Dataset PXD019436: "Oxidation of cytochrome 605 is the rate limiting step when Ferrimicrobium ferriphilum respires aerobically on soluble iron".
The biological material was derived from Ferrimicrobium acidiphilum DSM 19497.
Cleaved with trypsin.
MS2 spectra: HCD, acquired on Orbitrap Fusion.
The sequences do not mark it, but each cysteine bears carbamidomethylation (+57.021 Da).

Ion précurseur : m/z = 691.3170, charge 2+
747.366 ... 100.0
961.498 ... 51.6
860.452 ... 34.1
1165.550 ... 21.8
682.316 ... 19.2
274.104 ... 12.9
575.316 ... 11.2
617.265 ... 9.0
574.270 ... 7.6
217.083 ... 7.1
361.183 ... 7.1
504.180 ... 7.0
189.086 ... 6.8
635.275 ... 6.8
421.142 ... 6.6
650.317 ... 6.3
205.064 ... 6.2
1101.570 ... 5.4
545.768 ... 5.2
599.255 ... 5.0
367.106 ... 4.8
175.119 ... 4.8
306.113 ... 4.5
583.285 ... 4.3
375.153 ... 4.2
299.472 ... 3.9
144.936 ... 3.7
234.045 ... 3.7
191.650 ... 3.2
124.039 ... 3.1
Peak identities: y1 175.119, a2 189.086, internal GM(ox) 205.064, b2 217.083, b3 274.104, internal GM(ox)T 306.113, y3 361.183, b4 421.142, b5-H2O 504.180, y10-H2O²⁺ 545.768, y11-H2O²⁺ 574.270, y5 575.316, y11²⁺ 583.285, b6-H2O 617.265, b6 635.275, parent-H2O²⁺ 682.316, y7 747.366, y8 860.452, y9 961.498, y11 1165.550
Peptide matches: {"SEGM(ox)TLGDTIADR": 0.99}
Modifications: oxidation on M4 | Formula: C54H92N16O24S | Error: +0.2 ppm | Intensity explained: 88% | Bonds covered: 8 of 12 | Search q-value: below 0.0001 | Organism: Ferrimicrobium acidiphilum | Precursor neutral mass: 1380.619 Da